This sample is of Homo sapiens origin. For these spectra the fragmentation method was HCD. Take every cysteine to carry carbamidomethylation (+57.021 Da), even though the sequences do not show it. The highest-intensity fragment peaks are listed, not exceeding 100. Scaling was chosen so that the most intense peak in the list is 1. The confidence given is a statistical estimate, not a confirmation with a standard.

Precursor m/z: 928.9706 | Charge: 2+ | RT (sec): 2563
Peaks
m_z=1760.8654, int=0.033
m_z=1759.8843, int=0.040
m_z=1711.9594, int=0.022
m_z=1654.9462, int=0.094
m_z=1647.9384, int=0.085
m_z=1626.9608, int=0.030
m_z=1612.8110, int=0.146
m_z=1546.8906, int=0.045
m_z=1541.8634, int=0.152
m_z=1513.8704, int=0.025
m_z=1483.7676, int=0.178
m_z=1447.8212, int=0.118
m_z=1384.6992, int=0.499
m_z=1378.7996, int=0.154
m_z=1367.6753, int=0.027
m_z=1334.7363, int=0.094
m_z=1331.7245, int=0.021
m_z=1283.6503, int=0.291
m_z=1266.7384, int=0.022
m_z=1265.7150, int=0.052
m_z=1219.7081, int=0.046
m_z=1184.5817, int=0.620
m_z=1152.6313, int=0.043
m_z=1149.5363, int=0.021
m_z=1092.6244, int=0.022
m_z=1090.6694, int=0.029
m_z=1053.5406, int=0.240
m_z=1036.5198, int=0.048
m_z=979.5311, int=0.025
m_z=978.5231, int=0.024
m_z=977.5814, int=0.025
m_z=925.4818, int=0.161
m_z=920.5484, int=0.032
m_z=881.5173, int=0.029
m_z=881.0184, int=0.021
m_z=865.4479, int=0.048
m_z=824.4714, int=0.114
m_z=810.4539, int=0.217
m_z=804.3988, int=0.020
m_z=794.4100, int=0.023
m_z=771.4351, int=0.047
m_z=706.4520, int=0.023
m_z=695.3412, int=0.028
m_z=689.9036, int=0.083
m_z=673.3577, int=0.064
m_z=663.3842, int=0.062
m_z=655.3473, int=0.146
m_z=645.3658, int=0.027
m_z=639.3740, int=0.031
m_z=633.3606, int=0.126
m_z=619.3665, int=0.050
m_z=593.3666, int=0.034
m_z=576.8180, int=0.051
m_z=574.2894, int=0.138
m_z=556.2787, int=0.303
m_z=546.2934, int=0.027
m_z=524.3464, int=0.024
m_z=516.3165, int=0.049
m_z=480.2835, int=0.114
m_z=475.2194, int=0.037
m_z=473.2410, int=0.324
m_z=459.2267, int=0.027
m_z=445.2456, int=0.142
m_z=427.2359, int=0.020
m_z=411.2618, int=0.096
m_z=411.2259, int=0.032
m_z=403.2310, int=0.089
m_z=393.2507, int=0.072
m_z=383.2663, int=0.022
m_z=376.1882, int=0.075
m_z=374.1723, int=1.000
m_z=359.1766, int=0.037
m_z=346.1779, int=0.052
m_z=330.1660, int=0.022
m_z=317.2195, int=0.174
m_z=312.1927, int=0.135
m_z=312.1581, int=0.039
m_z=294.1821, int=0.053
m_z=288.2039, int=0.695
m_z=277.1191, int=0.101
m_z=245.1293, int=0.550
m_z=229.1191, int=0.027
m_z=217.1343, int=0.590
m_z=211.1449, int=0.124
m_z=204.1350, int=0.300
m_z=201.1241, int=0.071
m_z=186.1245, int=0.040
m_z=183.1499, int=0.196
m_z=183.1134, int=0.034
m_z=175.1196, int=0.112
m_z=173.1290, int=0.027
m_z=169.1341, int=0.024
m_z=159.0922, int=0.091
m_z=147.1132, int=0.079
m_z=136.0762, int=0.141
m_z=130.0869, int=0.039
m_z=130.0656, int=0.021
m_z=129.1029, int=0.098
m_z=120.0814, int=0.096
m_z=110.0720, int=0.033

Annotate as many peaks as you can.
- Imm-F, 120.0814
- int. VT-CO, 173.1290
- y1, 175.1196
- int. VT-H2O, 183.1134
- int. VT, 201.1241
- a2, 217.1343
- int. EV, 229.1191
- b2, 245.1293
- int. FE, 277.1191
- y2, 288.2039
- int. EVT-H2O, 312.1581
- int. EVT, 330.1660
- a3, 346.1779
- int. VMQ, 359.1766
- b3, 374.1723
- int. FEV, 376.1882
- y3, 403.2310
- a4, 445.2456
- b4, 473.2410
- y4, 516.3165
- a5, 546.2934
- b5-H2O, 556.2787
- b5, 574.2894
- a6, 645.3658
- b6-H2O, 655.3473
- y5, 663.3842
- b6, 673.3577
- b7, 804.3988
- y6, 810.4539
- y7, 925.4818
- y8-NH3, 1036.5198
- y8, 1053.5406
- y9, 1184.5817
- y10, 1283.6503
- y11-NH3, 1367.6753
- y11, 1384.6992
- y12, 1483.7676
- y13, 1612.8110
- y14, 1759.8843

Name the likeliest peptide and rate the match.
PFEVTVMQDFFIDLR 0.99

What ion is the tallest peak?
It is b3 at m/z 374.1723: the first 3 residues (PFE), charge 1+.